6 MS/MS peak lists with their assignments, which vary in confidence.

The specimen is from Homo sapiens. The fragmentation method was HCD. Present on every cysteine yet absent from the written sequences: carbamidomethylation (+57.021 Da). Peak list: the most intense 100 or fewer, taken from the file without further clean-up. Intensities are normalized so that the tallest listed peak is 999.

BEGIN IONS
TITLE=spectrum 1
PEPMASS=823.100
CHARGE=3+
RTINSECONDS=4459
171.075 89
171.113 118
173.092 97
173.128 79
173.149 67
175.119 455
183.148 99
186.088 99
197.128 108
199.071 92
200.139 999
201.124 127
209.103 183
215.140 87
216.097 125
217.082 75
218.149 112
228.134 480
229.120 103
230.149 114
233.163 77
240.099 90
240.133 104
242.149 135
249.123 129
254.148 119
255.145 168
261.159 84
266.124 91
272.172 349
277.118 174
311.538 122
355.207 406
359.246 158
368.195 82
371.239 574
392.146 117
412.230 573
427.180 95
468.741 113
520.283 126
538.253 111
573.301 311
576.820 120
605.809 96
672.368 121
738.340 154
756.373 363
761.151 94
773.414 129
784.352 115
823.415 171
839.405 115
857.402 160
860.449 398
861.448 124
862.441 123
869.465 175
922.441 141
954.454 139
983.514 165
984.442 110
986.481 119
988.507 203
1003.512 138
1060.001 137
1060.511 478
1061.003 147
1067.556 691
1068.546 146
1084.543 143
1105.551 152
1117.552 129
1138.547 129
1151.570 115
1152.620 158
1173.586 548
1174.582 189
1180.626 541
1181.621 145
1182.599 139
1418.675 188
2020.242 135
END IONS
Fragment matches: 175.119 [y1 +R], 272.172 [y2 +P], 371.239 [y3 +V], 573.301 [y5 +SD], 672.368 [y6 +V], 773.414 [y7 +T], 860.449 [y8 +S], 988.507 [y9 +Q], 1173.586 [y11 +GQ], 857.402 [b8], 954.454 [b9 +P], 1067.556 [b10 +L], 1180.626 [b11 +L], 255.145 [y2-NH3], 839.405 [b8-H2O], 861.448 [y8 iso1], 1174.582 [y11 iso1], 1181.621 [b11 iso1]
What it could be: {"ALNGREESPLLIGQQSTVSDVPR at M+1": 0.85, "anything else": 0.15}

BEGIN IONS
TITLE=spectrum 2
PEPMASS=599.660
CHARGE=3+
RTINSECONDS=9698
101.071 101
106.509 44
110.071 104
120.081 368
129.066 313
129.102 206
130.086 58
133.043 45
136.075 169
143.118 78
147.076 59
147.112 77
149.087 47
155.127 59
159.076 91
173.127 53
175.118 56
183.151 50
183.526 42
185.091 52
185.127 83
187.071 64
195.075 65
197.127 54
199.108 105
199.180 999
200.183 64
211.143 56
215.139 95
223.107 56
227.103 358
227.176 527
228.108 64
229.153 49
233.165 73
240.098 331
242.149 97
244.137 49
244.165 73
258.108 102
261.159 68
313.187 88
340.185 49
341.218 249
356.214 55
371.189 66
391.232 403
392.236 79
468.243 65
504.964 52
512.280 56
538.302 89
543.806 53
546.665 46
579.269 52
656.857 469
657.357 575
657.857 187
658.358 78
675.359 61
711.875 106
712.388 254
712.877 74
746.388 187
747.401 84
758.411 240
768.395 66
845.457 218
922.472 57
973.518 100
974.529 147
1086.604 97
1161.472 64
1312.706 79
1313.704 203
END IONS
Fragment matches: 147.112 [y1 +K], 391.232 [y3 +PF], 538.302 [y4 +F], 675.359 [y5 +H], 746.388 [y6 +A], 845.457 [y7 +V], 973.518 [y8 +Q], 1086.604 [y9 +I], 543.806 [y9 2+], 1312.706 [y11 +PE], 656.857 [y11 2+], 227.176 [b2 +LL], 356.214 [b3 +E], 129.102 [y1-H2O], 130.086 [y1-NH3], 711.875 [y12-H2O 2+], 199.180 [a2], 199.108 [PE-CO internal], 227.103 [PE internal], 240.098 [EQ-H2O internal], 242.149 [IQ internal], 258.108 [EQ internal], 340.185 [PEI internal], 341.218 [IQV internal], 371.189 [LEQ internal], 468.243 [LEQP internal], 101.071 [immonium Q], 110.071 [immonium H], 120.081 [immonium F], 200.183 [a2 iso1], 228.108 [PE internal iso1], 392.236 [y3 iso1], 657.357 [y11 2+ iso1], 657.857 [y11 2+ iso2], 658.358 [y11 2+ iso3], 974.529 [y8 iso1], 1313.704 [y11 iso1]
What it could be: {"LLEQPEIQVAHFPFK at M+1": 0.50, "LLEQ[Deamidated]PEIQVAHFPFK": 0.40}
Deamidation and a 13C precursor both add about 1 Da.

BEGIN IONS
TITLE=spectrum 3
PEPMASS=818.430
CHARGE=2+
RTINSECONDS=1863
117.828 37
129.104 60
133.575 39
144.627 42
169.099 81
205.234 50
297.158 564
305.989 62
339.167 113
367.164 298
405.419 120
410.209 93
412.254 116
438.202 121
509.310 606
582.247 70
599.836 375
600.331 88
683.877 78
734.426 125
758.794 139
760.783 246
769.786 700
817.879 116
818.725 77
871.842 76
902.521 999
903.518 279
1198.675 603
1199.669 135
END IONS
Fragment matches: 412.254 [y4], 509.310 [y5 +P], 734.426 [y7 +PQ], 902.521 [y9 +PA], 1198.675 [y12 +PAQ], 599.836 [y12 2+], 683.877 [y14 2+ +PA], 367.164 [b4], 438.202 [b5 +A], 129.104 [y1-H2O], 339.167 [a4], 410.209 [a5], 169.099 [AP internal], 297.158 [PAQ internal], 903.518 [y9 iso1], 1199.669 [y12 iso1]
What it could be: {"[Gln->pyro-Glu]-QSAPAPAQPAPQPPPAK": 0.90}

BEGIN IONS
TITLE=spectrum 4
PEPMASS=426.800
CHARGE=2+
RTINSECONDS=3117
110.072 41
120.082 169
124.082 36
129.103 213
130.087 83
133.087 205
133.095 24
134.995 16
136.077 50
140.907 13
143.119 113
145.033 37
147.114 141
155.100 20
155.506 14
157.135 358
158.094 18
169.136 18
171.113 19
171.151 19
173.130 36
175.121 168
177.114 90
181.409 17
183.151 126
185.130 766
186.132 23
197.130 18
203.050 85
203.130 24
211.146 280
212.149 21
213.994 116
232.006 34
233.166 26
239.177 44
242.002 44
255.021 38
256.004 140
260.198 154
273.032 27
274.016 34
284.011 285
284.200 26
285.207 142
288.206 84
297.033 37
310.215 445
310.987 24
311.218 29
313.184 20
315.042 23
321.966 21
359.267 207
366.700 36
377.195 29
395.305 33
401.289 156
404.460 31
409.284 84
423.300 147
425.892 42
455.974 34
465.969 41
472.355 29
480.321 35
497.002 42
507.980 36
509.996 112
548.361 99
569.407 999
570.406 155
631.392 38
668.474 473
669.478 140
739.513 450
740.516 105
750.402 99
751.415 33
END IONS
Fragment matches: 147.114 [y1 +K], 260.198 [y2 +L], 359.267 [y3 +V], 472.355 [y4 +I], 569.407 [y5 +P], 285.207 [y5 2+], 668.474 [y6 +V], 739.513 [y7 +A], 185.130 [b2 +IA], 284.200 [b3 +V], 129.103 [y1-H2O], 130.087 [y1-NH3], 157.135 [a2], 143.119 [AV-CO internal], 169.136 [VP-CO internal], 171.113 [AV internal], 183.151 [PI-CO internal], 197.130 [VP internal], 211.146 [PI internal], 310.215 [VPI internal], 409.284 [VPIV internal], 423.300 [PIVL internal], 186.132 [b2 iso1], 212.149 [PI internal iso1], 311.218 [VPI internal iso1], 570.406 [y5 iso1], 669.478 [y6 iso1], 740.516 [y7 iso1]
What it could be: {"IAVPIVLK": 0.90}

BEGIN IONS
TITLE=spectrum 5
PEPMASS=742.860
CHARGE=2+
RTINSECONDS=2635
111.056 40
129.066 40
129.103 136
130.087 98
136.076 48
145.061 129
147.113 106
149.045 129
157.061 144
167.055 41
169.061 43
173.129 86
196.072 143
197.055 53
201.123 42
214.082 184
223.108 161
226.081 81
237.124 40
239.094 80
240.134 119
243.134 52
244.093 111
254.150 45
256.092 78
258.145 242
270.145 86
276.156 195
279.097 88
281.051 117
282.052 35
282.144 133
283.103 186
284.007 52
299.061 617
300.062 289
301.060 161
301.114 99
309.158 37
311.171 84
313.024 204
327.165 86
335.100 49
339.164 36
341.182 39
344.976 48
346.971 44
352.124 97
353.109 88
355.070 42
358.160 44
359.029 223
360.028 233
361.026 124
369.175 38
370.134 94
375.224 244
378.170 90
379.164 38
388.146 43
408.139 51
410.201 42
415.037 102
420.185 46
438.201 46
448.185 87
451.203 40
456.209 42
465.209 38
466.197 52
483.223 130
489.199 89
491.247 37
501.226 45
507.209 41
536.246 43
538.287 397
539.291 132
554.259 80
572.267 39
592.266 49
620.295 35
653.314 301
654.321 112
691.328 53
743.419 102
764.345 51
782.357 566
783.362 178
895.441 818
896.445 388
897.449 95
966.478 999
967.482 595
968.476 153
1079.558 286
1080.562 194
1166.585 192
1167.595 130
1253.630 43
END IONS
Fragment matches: 147.113 [y1 +K], 276.156 [y2 +E], 375.224 [y3 +V], 538.287 [y4 +Y], 653.314 [y5 +D], 782.357 [y6 +E], 895.441 [y7 +L], 966.478 [y8 +A], 1079.558 [y9 +L], 1166.585 [y10 +S], 1253.630 [y11 +S], 145.061 [b2 +GS], 129.103 [y1-H2O], 130.087 [y1-NH3], 258.145 [y2-H2O], 764.345 [y6-H2O], 214.082 [b3-H2O], 301.114 [b4-H2O], 388.146 [b5-H2O], 501.226 [b6-H2O], 572.267 [b7-H2O], 173.129 [SL-CO internal], 201.123 [SL internal], 243.134 [LE internal], 279.097 [DY internal], 358.160 [LED internal], 408.139 [EDY internal], 507.209 [EDYV internal], 136.076 [immonium Y], 539.291 [y4 iso1], 654.321 [y5 iso1], 783.362 [y6 iso1], 896.445 [y7 iso1], 897.449 [y7 iso2], 967.482 [y8 iso1], 1080.562 [y9 iso1], 1167.595 [y10 iso1]
What it could be: {"GSSSSLALEDYVEK": 0.99}

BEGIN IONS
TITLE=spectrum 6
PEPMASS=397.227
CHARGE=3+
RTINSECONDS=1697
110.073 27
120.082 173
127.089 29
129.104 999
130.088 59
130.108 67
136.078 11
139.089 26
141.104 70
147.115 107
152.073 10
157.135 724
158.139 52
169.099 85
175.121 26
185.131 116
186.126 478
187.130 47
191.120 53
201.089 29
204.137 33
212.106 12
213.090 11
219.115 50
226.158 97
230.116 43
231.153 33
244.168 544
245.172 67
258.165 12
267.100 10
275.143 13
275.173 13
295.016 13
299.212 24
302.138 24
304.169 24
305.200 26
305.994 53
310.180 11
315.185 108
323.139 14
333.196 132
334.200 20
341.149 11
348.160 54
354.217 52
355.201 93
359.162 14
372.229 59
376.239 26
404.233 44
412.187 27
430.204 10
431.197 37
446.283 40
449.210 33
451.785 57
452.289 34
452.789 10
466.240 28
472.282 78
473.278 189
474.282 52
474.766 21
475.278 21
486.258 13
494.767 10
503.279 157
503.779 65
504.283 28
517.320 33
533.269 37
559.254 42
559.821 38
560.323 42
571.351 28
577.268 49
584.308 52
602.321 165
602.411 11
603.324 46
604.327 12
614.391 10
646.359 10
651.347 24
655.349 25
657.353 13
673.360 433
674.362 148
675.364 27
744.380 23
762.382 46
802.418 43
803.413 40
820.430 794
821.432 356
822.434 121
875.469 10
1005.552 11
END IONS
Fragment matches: 147.115 [y1 +K], 244.168 [y2 +P], 372.229 [y3 +Q], 473.278 [y4 +T], 602.321 [y5 +E], 673.360 [y6 +A], 820.430 [y7 +F], 474.766 [y8 2+ +K], 517.320 [b4], 129.104 [y1-H2O], 130.088 [y1-NH3], 226.158 [y2-H2O], 354.217 [y3-H2O], 355.201 [y3-NH3], 584.308 [y5-H2O], 655.349 [y6-H2O], 802.418 [y7-H2O], 302.138 [AET internal], 341.149 [ETQ-H2O internal], 348.160 [FAE internal], 359.162 [ETQ internal], 449.210 [FAET internal], 120.082 [immonium F], 130.108 [y1-H2O iso1], 245.172 [y2 iso1], 474.282 [y4 iso1], 603.324 [y5 iso1], 604.327 [y5 iso2], 674.362 [y6 iso1], 675.364 [y6 iso2], 821.432 [y7 iso1], 822.434 [y7 iso2]
What it could be: {"[Acetyl]-AKKFAETQPK": 0.99}